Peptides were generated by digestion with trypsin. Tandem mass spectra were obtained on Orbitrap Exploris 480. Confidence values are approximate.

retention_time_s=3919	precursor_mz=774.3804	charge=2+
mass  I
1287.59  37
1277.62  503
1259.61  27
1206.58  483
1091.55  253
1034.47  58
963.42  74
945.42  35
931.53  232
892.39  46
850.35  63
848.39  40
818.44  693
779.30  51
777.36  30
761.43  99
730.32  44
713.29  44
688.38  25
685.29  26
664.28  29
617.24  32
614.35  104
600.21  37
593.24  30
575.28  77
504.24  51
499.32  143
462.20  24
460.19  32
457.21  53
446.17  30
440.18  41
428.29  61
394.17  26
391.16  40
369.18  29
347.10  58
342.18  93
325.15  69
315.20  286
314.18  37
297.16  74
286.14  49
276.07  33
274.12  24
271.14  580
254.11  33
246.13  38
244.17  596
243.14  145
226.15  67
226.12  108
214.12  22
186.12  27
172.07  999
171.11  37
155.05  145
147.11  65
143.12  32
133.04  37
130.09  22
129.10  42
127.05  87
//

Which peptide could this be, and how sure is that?
GNVADC(+57.02)LGFDALAPK
Estimated probability: 99%

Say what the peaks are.
147.11 = y1 +K, 244.17 = y2 +P, 315.20 = y3 +A, 428.29 = y4 +L, 499.32 = y5 +A, 614.35 = y6 +D, 818.44 = y8 +GF, 931.53 = y9 +L, 1091.55 = y10 +C(+57.02), 1206.58 = y11 +D, 1277.62 = y12 +A, 172.07 = b2 +GN, 271.14 = b3 +V, 342.18 = b4 +A, 457.21 = b5 +D, 617.24 = b6 +C(+57.02), 730.32 = b7 +L, 129.10 = y1-H2O, 130.09 = y1-NH3, 226.15 = y2-H2O, 1259.61 = y12-H2O, 155.05 = b2-NH3, 254.11 = b3-NH3, 325.15 = b4-NH3, 440.18 = b5-NH3, 600.21 = b6-NH3, 713.29 = b7-NH3, 243.14 = a3, 314.18 = a4, 143.12 = internal-VA-CO, 171.11 = internal-VA, 186.12 = internal-NV-CO, 214.12 = internal-NV, 246.13 = internal-C(+57.02)L-CO, 274.12 = internal-C(+57.02)L, 276.07 = internal-DC(+57.02), 286.14 = internal-VAD, 347.10 = internal-ADC(+57.02), 391.16 = internal-GFDA, 446.17 = internal-VADC(+57.02), 460.19 = internal-ADC(+57.02)L, 133.04 = Imm-C(cam)